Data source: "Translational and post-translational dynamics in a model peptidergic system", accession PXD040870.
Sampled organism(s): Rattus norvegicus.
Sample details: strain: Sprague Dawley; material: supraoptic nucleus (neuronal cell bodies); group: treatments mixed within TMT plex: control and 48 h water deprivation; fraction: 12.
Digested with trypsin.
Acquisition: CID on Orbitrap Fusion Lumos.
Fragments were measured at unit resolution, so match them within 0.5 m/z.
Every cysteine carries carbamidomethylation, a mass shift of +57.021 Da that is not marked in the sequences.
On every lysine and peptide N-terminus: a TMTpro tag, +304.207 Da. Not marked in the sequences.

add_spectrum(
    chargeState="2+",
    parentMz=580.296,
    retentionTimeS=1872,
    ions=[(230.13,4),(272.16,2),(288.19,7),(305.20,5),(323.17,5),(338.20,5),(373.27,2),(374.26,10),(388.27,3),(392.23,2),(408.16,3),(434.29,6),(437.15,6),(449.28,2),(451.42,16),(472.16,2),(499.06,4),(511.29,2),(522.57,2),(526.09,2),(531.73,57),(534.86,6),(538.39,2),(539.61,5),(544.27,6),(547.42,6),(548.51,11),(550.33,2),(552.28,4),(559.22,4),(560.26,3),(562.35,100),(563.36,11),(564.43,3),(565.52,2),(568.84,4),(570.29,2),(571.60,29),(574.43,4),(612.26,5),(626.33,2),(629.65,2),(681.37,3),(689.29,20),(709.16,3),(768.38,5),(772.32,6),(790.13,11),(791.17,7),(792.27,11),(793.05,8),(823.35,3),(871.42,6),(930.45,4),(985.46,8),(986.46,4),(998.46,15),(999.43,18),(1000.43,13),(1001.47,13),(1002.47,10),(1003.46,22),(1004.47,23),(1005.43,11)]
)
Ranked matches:
1. SGYCVNR | 0.99
PTMs: only the fixed ones
Calculated mass: 1158.5776 Da
Share of listed intensity explained: 14%
Protein match: Snurportin-1 (Snupn, Q68FP5)
Residues: 146-152
Species: Rattus norvegicus
Measured neutral mass: 1158.577 Da
Matched peaks:
ion	m/z
y3 +VNR	388.27
y4 +C	548.51
y6 +GY	768.38
b1 +S	392.23
b2 +G	449.28
b3 +Y	612.26
b4 +C	772.32
b5 +V	871.42
b6 +N	985.46
y2-NH3	272.16
p-H2O++	571.60
b6 13C	986.46